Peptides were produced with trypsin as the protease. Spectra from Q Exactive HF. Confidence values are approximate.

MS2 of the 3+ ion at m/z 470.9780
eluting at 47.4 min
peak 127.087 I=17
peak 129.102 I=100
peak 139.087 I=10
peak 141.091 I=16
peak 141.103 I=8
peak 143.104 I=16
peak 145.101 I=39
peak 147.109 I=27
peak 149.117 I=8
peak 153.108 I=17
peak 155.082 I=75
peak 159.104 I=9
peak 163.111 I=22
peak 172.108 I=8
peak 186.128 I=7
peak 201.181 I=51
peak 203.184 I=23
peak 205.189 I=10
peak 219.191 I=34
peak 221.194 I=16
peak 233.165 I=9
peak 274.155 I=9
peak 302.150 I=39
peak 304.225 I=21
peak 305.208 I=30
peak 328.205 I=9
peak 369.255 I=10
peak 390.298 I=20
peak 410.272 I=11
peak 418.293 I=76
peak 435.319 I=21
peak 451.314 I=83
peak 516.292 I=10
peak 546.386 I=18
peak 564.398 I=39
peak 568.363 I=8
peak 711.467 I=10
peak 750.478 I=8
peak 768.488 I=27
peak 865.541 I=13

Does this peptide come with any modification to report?
Yes. To report: an iTRAQ 8-plex tag on K2 and an iTRAQ 8-plex tag on K7.

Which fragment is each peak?
451.314 y1 +K[iTRAQ8plex] | 564.398 y2 +L | 711.467 y3 +F | 768.488 y4 +G | 865.541 y5 +P | 546.386 b2 +LK[iTRAQ8plex] | 750.478 y4-H2O | 305.208 whole tag

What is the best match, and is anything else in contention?
LK[iTRAQ8plex]PGFLK[iTRAQ8plex] (firm, 99%)

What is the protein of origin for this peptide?
Glutathione S-transferase (A0A8C2RM96), residues 168 to 174 (shared; other genes: 3).